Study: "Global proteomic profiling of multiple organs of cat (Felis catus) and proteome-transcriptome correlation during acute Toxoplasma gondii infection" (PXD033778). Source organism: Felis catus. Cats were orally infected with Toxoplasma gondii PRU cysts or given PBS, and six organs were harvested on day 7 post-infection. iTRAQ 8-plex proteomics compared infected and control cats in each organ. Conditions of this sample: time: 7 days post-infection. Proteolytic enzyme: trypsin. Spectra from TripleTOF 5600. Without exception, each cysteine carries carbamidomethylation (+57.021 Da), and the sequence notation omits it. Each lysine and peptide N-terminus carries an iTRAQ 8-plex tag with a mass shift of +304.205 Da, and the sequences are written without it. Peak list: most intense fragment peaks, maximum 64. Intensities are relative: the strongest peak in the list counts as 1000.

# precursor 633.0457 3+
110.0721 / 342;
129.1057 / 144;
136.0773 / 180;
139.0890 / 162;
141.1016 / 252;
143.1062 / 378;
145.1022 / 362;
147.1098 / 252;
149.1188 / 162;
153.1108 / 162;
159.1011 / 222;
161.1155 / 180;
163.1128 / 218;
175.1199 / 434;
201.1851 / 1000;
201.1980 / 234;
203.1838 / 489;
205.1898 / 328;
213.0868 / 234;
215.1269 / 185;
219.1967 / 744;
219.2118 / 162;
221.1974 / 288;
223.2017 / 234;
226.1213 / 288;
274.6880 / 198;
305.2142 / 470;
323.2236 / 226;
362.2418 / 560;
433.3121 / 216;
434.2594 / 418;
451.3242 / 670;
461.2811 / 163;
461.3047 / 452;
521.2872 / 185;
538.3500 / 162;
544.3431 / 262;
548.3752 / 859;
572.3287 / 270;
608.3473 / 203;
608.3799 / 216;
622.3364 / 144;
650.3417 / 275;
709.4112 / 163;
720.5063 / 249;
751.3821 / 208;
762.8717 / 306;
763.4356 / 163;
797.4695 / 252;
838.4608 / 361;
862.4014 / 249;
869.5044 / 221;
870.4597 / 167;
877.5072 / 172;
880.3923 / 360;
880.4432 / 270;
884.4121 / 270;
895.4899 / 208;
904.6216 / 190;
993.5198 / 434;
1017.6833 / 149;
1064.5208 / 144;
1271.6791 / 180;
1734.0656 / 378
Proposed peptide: ESETELALLKR
Posterior probability: 99%
Monoisotopic mass: 1896.1142 Da; Explained intensity: 18%; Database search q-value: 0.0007; Protein's organism: Felis catus; Observed mass: 1896.115 Da
Annotated peaks: 175.1199 y1 | 305.2142 intact tag | 434.2594 b1 | 521.2872 b2 | 622.3364 a3 | 650.3417 b3 | 720.5063 y3 | 751.3821 b4 | 862.4014 b5-H2O | 904.6216 y5 | 993.5198 b6 | 1064.5208 b7